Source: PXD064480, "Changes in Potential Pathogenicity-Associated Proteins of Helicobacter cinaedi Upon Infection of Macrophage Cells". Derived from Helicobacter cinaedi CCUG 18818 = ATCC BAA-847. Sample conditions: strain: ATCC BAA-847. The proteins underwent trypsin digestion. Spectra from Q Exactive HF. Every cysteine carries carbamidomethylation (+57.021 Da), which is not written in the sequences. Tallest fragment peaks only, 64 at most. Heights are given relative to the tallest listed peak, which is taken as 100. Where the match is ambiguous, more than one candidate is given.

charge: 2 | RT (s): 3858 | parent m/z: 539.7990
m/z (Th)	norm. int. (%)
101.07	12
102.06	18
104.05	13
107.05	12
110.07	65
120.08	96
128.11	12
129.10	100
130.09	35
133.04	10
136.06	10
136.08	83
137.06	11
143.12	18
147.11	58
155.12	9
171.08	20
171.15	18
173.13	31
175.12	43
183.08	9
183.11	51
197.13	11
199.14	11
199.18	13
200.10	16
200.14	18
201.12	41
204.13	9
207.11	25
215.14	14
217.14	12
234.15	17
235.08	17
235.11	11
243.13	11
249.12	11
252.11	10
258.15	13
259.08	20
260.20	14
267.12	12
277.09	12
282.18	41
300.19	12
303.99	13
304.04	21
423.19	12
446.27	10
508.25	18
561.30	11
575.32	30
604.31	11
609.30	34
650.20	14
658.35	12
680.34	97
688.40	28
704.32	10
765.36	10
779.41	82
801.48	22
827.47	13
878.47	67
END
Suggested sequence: VTVVATGFER, probability 99%
Calculated monoisotopic mass: 1077.5819 Da
Matched intensity: 39%
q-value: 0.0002
From protein: Cell division protein FtsZ (ftsZ, A0AAI8QHS6)
Neutral mass: 1077.583 Da
Fragment annotation:
y1+ 175.12
y4+ 508.25
y5+ 609.30
y6+ 680.34
y7+ 779.41
y8+ 878.47
b2+ 201.12
b3+ 300.19
b2-H2O+ 183.11
b3-H2O+ 282.18
a2+ 173.13
Imm-E 102.06
Imm-F 120.08